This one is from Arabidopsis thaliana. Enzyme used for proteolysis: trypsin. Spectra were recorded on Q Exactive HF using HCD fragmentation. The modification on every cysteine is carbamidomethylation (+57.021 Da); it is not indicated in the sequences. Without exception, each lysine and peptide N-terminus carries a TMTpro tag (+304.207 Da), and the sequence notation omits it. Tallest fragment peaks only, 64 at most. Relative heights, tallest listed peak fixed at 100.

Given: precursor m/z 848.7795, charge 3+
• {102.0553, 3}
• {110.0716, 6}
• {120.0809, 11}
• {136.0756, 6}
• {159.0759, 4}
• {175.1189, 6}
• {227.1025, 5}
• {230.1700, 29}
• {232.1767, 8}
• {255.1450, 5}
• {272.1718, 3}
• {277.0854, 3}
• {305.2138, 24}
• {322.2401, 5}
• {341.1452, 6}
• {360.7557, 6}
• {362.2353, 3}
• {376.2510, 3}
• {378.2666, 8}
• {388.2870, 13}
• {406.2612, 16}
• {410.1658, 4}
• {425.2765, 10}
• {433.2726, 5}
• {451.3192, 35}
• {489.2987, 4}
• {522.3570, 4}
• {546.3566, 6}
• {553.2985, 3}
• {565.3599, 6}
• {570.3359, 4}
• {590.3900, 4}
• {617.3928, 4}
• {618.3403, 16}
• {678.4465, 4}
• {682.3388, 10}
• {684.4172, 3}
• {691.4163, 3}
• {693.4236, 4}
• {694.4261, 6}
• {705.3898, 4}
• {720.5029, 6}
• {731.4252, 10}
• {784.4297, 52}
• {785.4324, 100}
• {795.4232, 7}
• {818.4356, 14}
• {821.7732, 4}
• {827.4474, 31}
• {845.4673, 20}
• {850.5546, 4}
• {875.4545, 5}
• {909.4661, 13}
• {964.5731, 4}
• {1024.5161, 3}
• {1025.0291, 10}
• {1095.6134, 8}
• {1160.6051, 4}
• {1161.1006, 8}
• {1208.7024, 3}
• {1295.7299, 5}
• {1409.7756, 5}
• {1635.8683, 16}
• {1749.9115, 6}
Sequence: TM[+15.9949]EINPENSIMDELRK (confident)
Modifications: oxidation on M2
Formula: C95[13C]14H184N24[15N]4O36S2
Precursor error: -2.1 ppm
Cleavages seen: 13 of 15
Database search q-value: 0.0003
Neutral mass: 2543.317 Da
Stretches of unproven order: P6-E7, L14-R15
Explained peaks: [(451.32, "y1"), (720.50, "y3"), (360.76, "y3++"), (425.28, "y4++"), (964.57, "y5"), (1095.61, "y6"), (1208.70, "y7"), (1295.73, "y8"), (1409.78, "y9"), (705.39, "y9++"), (1635.87, "y11"), (818.44, "y11++"), (1749.91, "y12"), (875.45, "y12++"), (406.26, "b1"), (553.30, "b2"), (682.34, "b3"), (795.42, "b4"), (909.47, "b5"), (590.39, "y2-NH3"), (489.30, "b2-CH4SO"), (618.34, "b3-CH4SO"), (731.43, "b4-CH4SO"), (845.47, "b5-CH4SO"), (378.27, "a1"), (827.45, "precursor-CH4SO+++"), (341.15, "internal-NPE"), (102.06, "Imm-E"), (305.21, "intact tag")]